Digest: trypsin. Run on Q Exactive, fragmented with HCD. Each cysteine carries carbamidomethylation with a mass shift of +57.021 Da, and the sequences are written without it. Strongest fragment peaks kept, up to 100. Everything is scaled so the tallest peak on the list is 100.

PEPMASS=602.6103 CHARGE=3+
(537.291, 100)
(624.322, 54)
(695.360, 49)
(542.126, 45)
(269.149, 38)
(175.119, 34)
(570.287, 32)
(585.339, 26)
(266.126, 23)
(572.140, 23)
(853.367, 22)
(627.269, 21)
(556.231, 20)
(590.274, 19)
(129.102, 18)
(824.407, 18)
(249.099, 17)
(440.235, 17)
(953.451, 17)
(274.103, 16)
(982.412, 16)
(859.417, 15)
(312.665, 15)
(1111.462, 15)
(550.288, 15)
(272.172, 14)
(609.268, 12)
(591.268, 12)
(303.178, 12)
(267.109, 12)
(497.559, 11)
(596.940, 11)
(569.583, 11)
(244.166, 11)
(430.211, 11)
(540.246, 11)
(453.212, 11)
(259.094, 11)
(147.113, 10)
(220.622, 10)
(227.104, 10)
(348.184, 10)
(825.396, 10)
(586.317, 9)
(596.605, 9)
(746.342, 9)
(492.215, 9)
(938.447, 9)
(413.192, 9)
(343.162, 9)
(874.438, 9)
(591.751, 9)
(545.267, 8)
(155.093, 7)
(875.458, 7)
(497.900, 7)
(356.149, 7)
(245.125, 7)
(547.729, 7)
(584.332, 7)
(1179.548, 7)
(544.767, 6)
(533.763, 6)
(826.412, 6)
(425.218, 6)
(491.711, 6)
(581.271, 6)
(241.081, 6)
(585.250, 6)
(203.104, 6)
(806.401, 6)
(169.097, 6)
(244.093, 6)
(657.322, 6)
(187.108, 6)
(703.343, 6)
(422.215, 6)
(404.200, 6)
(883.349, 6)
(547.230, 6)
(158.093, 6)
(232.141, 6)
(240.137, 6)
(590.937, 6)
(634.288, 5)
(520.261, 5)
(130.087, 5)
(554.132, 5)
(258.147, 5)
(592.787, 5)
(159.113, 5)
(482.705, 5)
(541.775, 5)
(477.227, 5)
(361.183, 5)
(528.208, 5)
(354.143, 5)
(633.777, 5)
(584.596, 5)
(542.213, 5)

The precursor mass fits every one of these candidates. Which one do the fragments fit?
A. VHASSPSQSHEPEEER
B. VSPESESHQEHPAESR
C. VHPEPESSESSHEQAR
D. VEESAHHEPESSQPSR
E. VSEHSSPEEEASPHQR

VSEHSSPEEEASPHQR (E). Matched b and y ion counts: 1 for A, 7 for B, 2 for C, 1 for D and 25 for E.

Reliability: 99%
Fragment assignments:
537.291,y4
624.322,y5
695.360,y6
269.149,y4^2
175.119,y1
266.126,HQ internal
853.367,b8
627.269,b6
556.231,b10^2
590.274,y10^2
824.407,y7
249.099,EH-H2O internal
440.235,y3
953.451,y8
982.412,b9
312.665,y5^2
1111.462,b10
609.268,b6-H2O
303.178,y2
267.109,EH internal
497.559,y13^3
596.940,precursor-NH3^3
569.583,y15^3
540.246,b5
453.212,b4
259.094,EE internal
220.622,y3^2
227.104,PE internal
348.184,y6^2
596.605,precursor-H2O^3
591.751,b11^2
547.729,b10-H2O^2 isotope
1179.548,y10
425.218,a4
491.711,b9^2
581.271,y10-H2O^2
241.081,EE-H2O internal
806.401,y7-H2O
169.097,b2-H2O
187.108,b2
547.230,b10-H2O^2
158.093,y1-NH3
520.261,y4-NH3
159.113,a2
482.705,b9-H2O^2
477.227,y8^2
354.143,SEH internal